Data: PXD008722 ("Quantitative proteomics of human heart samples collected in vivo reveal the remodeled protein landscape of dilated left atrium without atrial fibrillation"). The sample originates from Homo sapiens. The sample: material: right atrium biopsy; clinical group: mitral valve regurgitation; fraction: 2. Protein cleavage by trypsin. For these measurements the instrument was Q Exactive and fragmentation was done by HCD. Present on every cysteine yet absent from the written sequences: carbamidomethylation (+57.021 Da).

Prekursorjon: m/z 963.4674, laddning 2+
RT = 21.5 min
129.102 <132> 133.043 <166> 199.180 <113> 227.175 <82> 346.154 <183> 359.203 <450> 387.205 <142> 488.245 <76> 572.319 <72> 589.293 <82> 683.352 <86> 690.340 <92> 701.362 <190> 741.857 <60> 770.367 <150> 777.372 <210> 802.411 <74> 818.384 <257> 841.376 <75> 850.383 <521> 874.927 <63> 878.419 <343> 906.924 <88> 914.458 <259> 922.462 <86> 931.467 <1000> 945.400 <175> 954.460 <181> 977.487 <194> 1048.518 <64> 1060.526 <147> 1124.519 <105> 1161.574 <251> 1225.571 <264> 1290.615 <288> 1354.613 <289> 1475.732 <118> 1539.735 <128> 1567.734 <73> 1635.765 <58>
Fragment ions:
y3 +PSR	359.203
y4 +E	488.245
y5 +T	589.293
y6 +T	690.340
y7 +S	777.372
y8 +T	878.419
y9 +V	977.487
y10 +M[Oxidation]	1124.519
y11 +T	1225.571
y12 +E	1354.613
y13^2+ +K	741.857
y14 +G	1539.735
y14^2+	770.367
y15^2+ +C	850.383
y16^2+ +L	906.924
b2 +LL	227.175
b3 +C	387.205
b5 +GK	572.319
b6 +E	701.362
b7 +T	802.411
b9 +M[Oxidation]V	1048.518
b14	1567.734
y10-CH4SO	1060.526
y11-CH4SO	1161.574
y12-CH4SO	1290.615
y14-CH4SO	1475.732
y15-CH4SO	1635.765
y15-CH4SO^2+	818.384
y15-H2O^2+	841.376
y16-CH4SO^2+	874.927
b6-H2O	683.352
a2	199.180
p-CH4SO^2+	931.467
p-H2O^2+	954.460
internal CGK	346.154
immonium C(cam)	133.043
ID: LLCGKETM[Oxidation]VTSTTEPSR
Reliability: near certain
Other contenders: -
Formula: C78H136N22O30S2; Monoisotopic mass: 1924.9234 Da; Backbone bonds with an ion: 14 of 16; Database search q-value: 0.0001; From protein: Glucosidase 2 subunit beta (PRKCSH, P14314); Residues: 483-499; Order not fixed by the main ion series: P15-R17